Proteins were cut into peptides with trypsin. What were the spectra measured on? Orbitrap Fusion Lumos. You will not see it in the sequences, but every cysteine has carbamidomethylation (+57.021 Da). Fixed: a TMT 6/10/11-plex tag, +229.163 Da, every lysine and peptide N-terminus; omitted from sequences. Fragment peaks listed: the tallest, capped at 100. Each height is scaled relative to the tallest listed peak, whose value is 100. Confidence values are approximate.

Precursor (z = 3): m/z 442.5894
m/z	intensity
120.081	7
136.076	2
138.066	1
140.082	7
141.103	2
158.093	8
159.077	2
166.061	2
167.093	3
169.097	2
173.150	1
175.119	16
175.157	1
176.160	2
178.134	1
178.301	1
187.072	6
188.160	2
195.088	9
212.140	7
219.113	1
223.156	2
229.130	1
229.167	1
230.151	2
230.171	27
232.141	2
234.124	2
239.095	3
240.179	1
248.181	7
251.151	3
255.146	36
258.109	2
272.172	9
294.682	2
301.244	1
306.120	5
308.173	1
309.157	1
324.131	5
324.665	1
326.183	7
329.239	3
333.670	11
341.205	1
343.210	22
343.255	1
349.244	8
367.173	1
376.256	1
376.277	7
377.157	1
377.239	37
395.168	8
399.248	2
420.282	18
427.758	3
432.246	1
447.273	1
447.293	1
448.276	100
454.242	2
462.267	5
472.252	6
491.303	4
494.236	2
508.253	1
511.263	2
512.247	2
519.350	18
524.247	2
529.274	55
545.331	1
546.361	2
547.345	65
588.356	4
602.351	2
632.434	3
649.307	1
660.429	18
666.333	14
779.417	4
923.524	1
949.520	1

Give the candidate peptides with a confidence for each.
FAVLHGEAPR
Estimated confidence: very high

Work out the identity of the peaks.
F immonium (120.081); int. AP-CO (141.103); y1-NH3 (158.093); int. GE-CO (159.077); int. HG-CO (167.093); int. AP (169.097); y1 (175.119); int. GE (187.072); int. HG (195.088); int. LH-CO (223.156); cleaved tag (230.171); int. LH (251.151); y2-NH3 (255.146); int. GEA (258.109); y2 (272.172); int. HGE-H2O (306.120); int. LHG (308.173); int. HGE (324.131); y6-H2O²⁺ (324.665); y3-NH3 (326.183); y6²⁺ (333.670); y3 (343.210); a1 (349.244); b1 (377.239); int. HGEA (395.168); b5²⁺ (399.248); a2 (420.282); b6²⁺ (427.758); b2 (448.276); y4-H2O (454.242); y4 (472.252); y5-H2O (511.263); y5-NH3 (512.247); a3 (519.350); y5 (529.274); b3 (547.345); a4 (632.434); y6-NH3 (649.307); b4 (660.429); y6 (666.333); y7 (779.417); y9 (949.520)

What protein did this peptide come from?
Eukaryotic translation initiation factor 3 subunit B (Eif3b, Q8JZQ9), residues 566 to 575.